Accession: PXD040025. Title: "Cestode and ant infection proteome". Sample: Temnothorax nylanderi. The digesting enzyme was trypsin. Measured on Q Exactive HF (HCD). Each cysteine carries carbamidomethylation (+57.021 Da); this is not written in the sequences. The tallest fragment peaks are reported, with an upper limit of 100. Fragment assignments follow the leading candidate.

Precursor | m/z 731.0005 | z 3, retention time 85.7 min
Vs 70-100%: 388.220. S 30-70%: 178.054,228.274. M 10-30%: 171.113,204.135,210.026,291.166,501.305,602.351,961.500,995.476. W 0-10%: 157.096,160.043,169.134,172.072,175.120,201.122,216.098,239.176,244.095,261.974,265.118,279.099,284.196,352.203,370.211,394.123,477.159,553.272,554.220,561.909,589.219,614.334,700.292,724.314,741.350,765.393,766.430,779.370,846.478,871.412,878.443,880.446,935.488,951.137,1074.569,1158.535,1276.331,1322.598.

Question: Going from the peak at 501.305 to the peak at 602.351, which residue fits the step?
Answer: For a gap of 101.046, the match is threonine (T), with residue mass 101.048.

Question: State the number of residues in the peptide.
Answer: Residue count: 20.

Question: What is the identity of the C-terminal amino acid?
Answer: Lysine, written K.

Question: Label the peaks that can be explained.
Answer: 171.113 -> b2 | 172.072 -> GN internal | 204.135 -> y2 | 216.098 -> NE-CO internal | 244.095 -> NE internal | 265.118 -> YT internal | 279.099 -> YD internal | 284.196 -> b3 | 291.166 -> y3 | 370.211 -> y4-H2O | 388.220 -> y4 | 394.123 -> YDD internal | 501.305 -> y5 | 602.351 -> y6 | 741.350 -> b8 | 880.446 -> y8 | 995.476 -> y9 | 1158.535 -> y10

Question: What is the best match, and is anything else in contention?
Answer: GLLGDGNNEYYDDYTLPSGK [very strong, 99%]

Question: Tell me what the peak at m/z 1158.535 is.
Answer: You are looking at y10 at m/z 1158.535, which corresponds to the last 10 residues (YDDYTLPSGK), charge 1+.

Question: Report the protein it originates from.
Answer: Apolipophorins (LOC112453878, A0A6J1PMU0, Temnothorax curvispinosus), residues 2935 to 2954; number of other genes with the same peptide: 1.

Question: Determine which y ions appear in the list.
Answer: y2, y3, y4, y5, y6, y8, y9 and y10.

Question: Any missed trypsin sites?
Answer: Zero missed sites.